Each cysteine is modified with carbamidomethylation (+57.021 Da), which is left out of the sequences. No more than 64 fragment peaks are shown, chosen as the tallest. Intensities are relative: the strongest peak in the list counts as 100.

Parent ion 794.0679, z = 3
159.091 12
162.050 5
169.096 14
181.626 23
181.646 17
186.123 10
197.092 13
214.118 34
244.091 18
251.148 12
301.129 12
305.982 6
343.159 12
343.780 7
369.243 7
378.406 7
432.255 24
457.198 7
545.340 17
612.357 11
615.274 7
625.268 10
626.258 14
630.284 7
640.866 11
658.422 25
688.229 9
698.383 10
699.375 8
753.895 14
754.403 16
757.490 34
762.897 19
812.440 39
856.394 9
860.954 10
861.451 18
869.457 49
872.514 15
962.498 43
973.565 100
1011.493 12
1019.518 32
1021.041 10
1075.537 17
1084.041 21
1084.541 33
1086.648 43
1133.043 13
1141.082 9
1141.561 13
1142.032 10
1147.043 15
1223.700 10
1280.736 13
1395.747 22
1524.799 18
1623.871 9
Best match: VNENWNVEDGHITDVLLGSLR (near certain)
Modifications: none; Formula: C103H162N30O35; Calculated monoisotopic mass: 2379.1819 Da; Intensity explained: 81%; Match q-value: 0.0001; Source protein: Nucleoside transporter FUN26 (FUN26, P31381); Taxon: Saccharomyces cerevisiae; Precursor neutral mass: 2379.182 Da; Stretches of unproven order: V1-N2, G18-R21
Labelled peaks: immonium W = 159.09, a2 = 186.12, b2-NH3 = 197.09, b2 = 214.12, int(NE) = 244.09, int(HI) = 251.15, int(NW) = 301.13, b3 = 343.16, y4 = 432.26, b4 = 457.20, y5 = 545.34, y11 2+ = 612.36, b5-H2O = 625.27, b5-NH3 = 626.26, y12 2+ = 640.87, y6 = 658.42, y13 2+ = 698.38, y14-H2O 2+ = 753.90, y14-H2O 2+ isotope = 754.40, y7 = 757.49, y14 2+ = 762.90, y15 2+ = 812.44, b7 = 856.39, y16-NH3 2+ = 860.95, y16-NH3 2+ isotope = 861.45, y16 2+ = 869.46, y8 = 872.51, y17 2+ = 962.50, y9 = 973.57, y18 2+ = 1019.52, y19-NH3 2+ = 1075.54, y19 2+ = 1084.04, y19 2+ isotope = 1084.54, y10 = 1086.65, y11 = 1223.70, y12 = 1280.74, y13 = 1395.75, y14 = 1524.80, y15 = 1623.87

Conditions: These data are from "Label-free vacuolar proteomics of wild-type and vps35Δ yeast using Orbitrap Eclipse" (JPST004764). Sample species: Saccharomyces cerevisiae. Digestion protease: trypsin. Run on Orbitrap Eclipse, fragmented with HCD.